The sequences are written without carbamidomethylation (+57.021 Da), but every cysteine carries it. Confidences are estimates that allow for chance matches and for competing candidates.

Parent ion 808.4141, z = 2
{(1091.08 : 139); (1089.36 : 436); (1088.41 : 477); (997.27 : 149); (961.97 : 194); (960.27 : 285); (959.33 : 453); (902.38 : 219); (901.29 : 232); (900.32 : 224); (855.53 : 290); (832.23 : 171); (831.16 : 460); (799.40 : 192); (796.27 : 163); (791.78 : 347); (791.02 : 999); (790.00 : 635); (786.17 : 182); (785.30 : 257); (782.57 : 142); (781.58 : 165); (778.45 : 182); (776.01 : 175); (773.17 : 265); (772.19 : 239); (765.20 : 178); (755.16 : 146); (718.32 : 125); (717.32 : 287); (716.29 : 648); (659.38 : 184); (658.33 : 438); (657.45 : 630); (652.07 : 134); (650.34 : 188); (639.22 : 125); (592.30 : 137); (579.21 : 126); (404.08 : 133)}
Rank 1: VVDTLEGADPSSLANK
How sure: very likely, 90%
Elemental formula: C68H114N18O27
Cleavages seen: 6 of 15
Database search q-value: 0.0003
Peak identities:
{(1091.08 : 139) "unknown"; (1089.36 : 436) "unknown"; (1088.41 : 477) "y11"; (997.27 : 149) "b10"; (961.97 : 194) "unknown"; (960.27 : 285) "y10 isotope"; (959.33 : 453) "y10"; (902.38 : 219) "y9"; (901.29 : 232) "unknown"; (900.32 : 224) "b9"; (855.53 : 290) "unknown"; (832.23 : 171) "y8 isotope"; (831.16 : 460) "y8"; (799.40 : 192) "p-H2O 2+"; (796.27 : 163) "unknown"; (791.78 : 347) "unknown"; (791.02 : 999) "unknown"; (790.00 : 635) "unknown"; (786.17 : 182) "unknown"; (785.30 : 257) "b8"; (782.57 : 142) "unknown"; (781.58 : 165) "unknown"; (778.45 : 182) "unknown"; (776.01 : 175) "unknown"; (773.17 : 265) "unknown"; (772.19 : 239) "unknown"; (765.20 : 178) "unknown"; (755.16 : 146) "unknown"; (718.32 : 125) "unknown"; (717.32 : 287) "y7 isotope"; (716.29 : 648) "y7"; (659.38 : 184) "unknown"; (658.33 : 438) "unknown"; (657.45 : 630) "unknown"; (652.07 : 134) "unknown"; (650.34 : 188) "unknown"; (639.22 : 125) "b6-H2O"; (592.30 : 137) "unknown"; (579.21 : 126) "unknown"; (404.08 : 133) "unknown"}

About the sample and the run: Enzymatic digestion was performed using trypsin. Fragmentation used: CID. Expect fragment mass errors of up to 0.5 m/z.